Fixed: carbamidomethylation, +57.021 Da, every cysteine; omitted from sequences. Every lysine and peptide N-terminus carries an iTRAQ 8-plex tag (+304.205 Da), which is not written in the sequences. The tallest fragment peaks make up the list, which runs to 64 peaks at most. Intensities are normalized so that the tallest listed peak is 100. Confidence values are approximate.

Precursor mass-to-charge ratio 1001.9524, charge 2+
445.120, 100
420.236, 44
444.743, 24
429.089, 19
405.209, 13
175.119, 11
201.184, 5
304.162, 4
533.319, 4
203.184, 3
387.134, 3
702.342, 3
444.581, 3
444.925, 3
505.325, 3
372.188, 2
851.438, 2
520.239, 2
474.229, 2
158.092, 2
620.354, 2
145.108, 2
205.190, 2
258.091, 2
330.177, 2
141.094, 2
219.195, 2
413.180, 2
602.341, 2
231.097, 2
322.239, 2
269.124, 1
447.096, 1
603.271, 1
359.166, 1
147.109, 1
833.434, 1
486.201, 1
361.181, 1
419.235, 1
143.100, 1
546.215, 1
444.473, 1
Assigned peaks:
  175.119 y1+
  304.162 y2+
  405.209 y3+
  520.239 y4+
  420.236 b1+
  533.319 b2+
  620.354 b3+
  851.438 b6+
  158.092 y1-NH3+
  603.271 y5-CH4SO+
  702.342 y6-CH4SO+
  602.341 b3-H2O+
  833.434 b6-H2O+
  505.325 a2+
  387.134 internal-PCE
  486.201 internal-PCEV
First choice: DISSSGPCEVM[+15.9949]DTER
Confidence: very strong, 99%
PTMs: oxidation on M11
Elemental formula: C72[13C]7H131N22[15N]O33S2
Theoretical neutral mass: 2001.8926 Da
Matched intensity: 35%
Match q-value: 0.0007
Source protein: peptidylprolyl isomerase (Fkbp15, A0A8I6A7U0)
Neutral mass: 2001.890 Da
Residues whose order the peaks leave open: S4-G6, P7-M11

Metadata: The biological source of the sample is Rattus rattus. Experimental condition: material: INS-1E insulinoma cells; strain: INS-1E. Protease: trypsin. Mass spectrometer LTQ Orbitrap Velos, fragmentation HCD.